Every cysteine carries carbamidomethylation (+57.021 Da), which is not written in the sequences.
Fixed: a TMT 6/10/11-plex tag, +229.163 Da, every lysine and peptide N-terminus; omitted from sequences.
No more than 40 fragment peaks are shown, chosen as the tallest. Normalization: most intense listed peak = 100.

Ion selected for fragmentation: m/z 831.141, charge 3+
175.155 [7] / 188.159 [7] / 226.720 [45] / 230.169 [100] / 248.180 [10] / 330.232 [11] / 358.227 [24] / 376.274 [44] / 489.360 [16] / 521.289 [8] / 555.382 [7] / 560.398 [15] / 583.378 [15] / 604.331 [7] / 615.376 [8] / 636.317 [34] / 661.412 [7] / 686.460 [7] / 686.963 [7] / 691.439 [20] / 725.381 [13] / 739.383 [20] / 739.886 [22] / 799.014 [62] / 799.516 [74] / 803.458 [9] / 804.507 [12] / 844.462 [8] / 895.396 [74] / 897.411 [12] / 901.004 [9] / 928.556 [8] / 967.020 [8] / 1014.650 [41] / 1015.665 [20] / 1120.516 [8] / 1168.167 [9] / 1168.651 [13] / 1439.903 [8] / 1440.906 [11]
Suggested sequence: QYDGSDPQKPLLMAIK
Posterior probability: 99%
PTMs: only the fixed ones; Chemical formula: C104[13C]12H190N23[15N]3O31S; Calculated mass: 2490.4125 Da; Share of listed intensity explained: 78%; Cleavages seen: 11 of 15; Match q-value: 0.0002; Residues the ladder does not order: G4-D6, P7-Q8, P10-L11
Peak identities: 230.169: tag ion; 330.232: a1; 358.227: b1; 376.274: y1; 489.360: y2; 521.289: b2; 560.398: y3; 583.378: internal PQK; 636.317: b3; 686.460: y8 2+; 686.963: y8 2+ isotope; 691.439: y4; 739.383: b9 2+; 739.886: b9 2+ isotope; 799.014: y10 2+; 799.516: y10 2+ isotope; 804.507: y5; 844.462: b11 2+; 895.396: b6; 901.004: b12 2+; 928.556: y13 2+; 1014.650: y7; 1015.665: y7 isotope; 1120.516: b8

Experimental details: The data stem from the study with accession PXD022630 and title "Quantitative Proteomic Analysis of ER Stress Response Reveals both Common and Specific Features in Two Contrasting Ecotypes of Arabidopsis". The sample was taken from Arabidopsis thaliana. Sample conditions: material: whole seedlings. Digestion enzyme: trypsin. Acquisition: HCD on Q Exactive.